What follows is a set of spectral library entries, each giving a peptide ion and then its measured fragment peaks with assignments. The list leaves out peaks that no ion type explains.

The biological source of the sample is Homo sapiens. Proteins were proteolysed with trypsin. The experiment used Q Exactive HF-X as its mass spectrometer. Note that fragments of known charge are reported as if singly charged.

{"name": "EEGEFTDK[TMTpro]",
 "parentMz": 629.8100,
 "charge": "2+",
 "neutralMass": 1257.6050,
 "peak_list": [[814.464,14,"y4"],[796.453,3,"y4-H2O"],[667.396,83,"y3"],[649.384,5,"y3-H2O"],[566.348,80,"y2"],[451.320,74,"y1"],[445.158,3,"b4"],[427.146,11,"b4-H2O"],[334.140,12,"int GEF"],[316.114,15,"b3"],[305.215,24,"intact tag"],[298.103,35,"b3-H2O"],[277.119,18,"int EF"],[259.093,16,"b2"],[249.124,13,"int FT"],[241.082,50,"b2-H2O"],[231.113,12,"int FT-H2O"],[231.098,34,"a2"],[221.129,8,"int FT-CO"],[187.072,100,"int EG"],[169.061,6,"int EG-H2O"],[159.077,13,"int EG-CO"],[120.081,72,"imm(F)"]]}
How sure: 0.99

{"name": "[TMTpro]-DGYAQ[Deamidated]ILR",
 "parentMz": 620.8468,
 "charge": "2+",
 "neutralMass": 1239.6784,
 "peak_list": [[1240.688,37,"precursor"],[953.491,8,"b6"],[840.407,41,"b5"],[821.452,100,"y7"],[812.413,6,"a5"],[804.429,3,"y7-NH3"],[764.432,3,"y6"],[711.364,17,"b4"],[683.369,1,"a4"],[640.328,16,"b3"],[612.333,5,"precursor-NH3++"],[601.368,3,"y5"],[530.331,3,"y4"],[477.263,4,"b2"],[421.172,8,"int GYAQ[Deamidated]"],[420.242,10,"b1"],[401.287,23,"y3"],[384.261,4,"y3-NH3"],[364.151,3,"int YAQ[Deamidated]"],[314.171,4,"int AQ[Deamidated]I"],[305.214,5,"intact tag"],[292.129,5,"int GYA"],[288.203,8,"y2"],[271.177,14,"y2-NH3"],[243.134,2,"int Q[Deamidated]I"],[227.176,4,"int IL"],[221.092,3,"int GY"],[215.139,2,"int Q[Deamidated]I-CO"],[201.087,8,"int AQ[Deamidated]"],[199.181,5,"int IL-CO"],[193.097,1,"int GY-CO"],[175.119,74,"y1"],[158.093,13,"y1-NH3"],[157.109,2,"y1-H2O"],[136.076,9,"imm(Y)"],[112.087,5,"imm(R-NH3)"]]}
How sure: 0.99

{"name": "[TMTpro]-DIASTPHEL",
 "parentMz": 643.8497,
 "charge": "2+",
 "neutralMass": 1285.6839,
 "peak_list": [[1155.597,4,"b8"],[1026.557,9,"b7"],[1008.545,2,"b7-H2O"],[998.561,8,"a7"],[792.445,57,"b5"],[774.433,74,"b5-H2O"],[764.449,13,"a5"],[691.396,41,"b4"],[673.386,52,"b4-H2O"],[663.401,7,"a4"],[604.364,48,"b3"],[576.366,5,"a3"],[533.327,49,"b2"],[505.333,4,"a2"],[495.257,23,"y4"],[477.247,7,"y4-H2O"],[420.242,43,"b1"],[398.204,28,"y3"],[392.247,7,"a1"],[364.162,19,"int PHE"],[336.167,3,"int TPH"],[305.215,23,"intact tag"],[267.109,17,"int HE"],[249.099,4,"int HE-H2O"],[243.134,10,"y2-H2O"],[239.114,6,"int HE-CO"],[235.119,100,"int PH"],[207.124,49,"int PH-CO"],[110.072,61,"imm(H)"]]}
How sure: 0.99

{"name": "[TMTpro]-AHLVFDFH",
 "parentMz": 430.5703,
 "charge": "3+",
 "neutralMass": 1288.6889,
 "peak_list": [[664.311,2,"y5"],[626.395,10,"b3"],[598.403,1,"a3"],[565.241,5,"y4"],[513.311,60,"b2"],[485.317,7,"a2"],[418.173,4,"y3"],[400.162,1,"y3-H2O"],[376.252,47,"b1"],[363.235,2,"b4++"],[362.171,5,"int VFD"],[348.257,8,"a1"],[305.214,6,"intact tag"],[303.145,16,"y2"],[285.135,8,"y2-H2O"],[263.103,3,"int FD"],[251.151,2,"int HL"],[247.145,2,"int VF"],[223.156,2,"int HL-CO"],[219.150,2,"int VF-CO"],[213.160,2,"int LV"],[185.165,5,"int LV-CO"],[156.077,61,"y1"],[120.081,14,"imm(F)"],[110.072,100,"imm(H)"]]}
How sure: 0.95

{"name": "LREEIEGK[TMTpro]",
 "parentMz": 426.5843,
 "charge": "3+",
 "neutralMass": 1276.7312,
 "peak_list": [[770.405,3,"b6"],[742.409,5,"a6"],[641.362,18,"b5"],[637.385,8,"y3"],[623.353,1,"b5-H2O"],[619.374,9,"y3-H2O"],[613.367,23,"a5"],[528.278,100,"b4"],[511.250,3,"b4-NH3"],[510.268,2,"b4-H2O"],[508.342,56,"y2"],[500.283,50,"a4"],[451.320,21,"y1"],[415.194,2,"int REE"],[399.235,12,"b3"],[397.184,1,"int REE-H2O"],[382.209,4,"b3-NH3"],[371.241,5,"a3"],[312.178,2,"b5-H2O++"],[305.214,20,"intact tag"],[286.151,1,"int RE"],[270.193,9,"b2"],[264.643,1,"b4++"],[259.092,2,"int EE"],[253.166,15,"b2-NH3"],[241.082,2,"int EE-H2O"],[226.164,18,"y1++"],[112.087,2,"imm(R-NH3)"]]}
How sure: 0.99